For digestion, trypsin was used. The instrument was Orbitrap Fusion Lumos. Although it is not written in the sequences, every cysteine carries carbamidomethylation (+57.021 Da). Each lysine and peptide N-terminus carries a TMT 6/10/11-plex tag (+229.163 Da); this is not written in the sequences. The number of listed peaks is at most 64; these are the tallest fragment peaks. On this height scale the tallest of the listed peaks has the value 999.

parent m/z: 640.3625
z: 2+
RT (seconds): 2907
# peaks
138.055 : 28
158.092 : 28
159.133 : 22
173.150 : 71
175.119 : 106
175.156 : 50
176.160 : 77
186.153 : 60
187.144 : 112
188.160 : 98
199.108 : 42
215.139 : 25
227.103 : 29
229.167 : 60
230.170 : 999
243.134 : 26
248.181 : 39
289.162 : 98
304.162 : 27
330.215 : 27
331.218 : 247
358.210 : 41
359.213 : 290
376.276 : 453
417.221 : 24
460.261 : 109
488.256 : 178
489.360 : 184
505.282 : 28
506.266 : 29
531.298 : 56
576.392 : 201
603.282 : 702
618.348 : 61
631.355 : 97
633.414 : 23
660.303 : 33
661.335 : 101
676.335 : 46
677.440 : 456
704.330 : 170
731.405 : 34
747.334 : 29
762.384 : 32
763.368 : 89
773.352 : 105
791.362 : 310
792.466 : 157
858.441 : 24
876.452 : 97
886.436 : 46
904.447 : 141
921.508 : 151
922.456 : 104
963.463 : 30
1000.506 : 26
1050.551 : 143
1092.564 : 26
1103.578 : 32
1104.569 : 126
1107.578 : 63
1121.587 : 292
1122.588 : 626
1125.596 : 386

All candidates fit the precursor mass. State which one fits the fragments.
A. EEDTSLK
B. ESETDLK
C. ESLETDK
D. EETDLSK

A

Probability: 99%
Peak labels: 230.170: whole tag, 603.282: b3, 677.440: y4, 376.276: y1, 791.362: b5, 359.213: b1, 331.218: a1, 576.392: y3, 489.360: y2, 488.256: b2, 704.330: b4, 792.466: y5, 921.508: y6, 904.447: b6, 460.261: a2, 773.352: b5-H2O, 631.355: precursor-H2O 2+, 876.452: a6, 763.368: a5, 676.335: a4, 886.436: b6-H2O, 330.215: y4-H2O 2+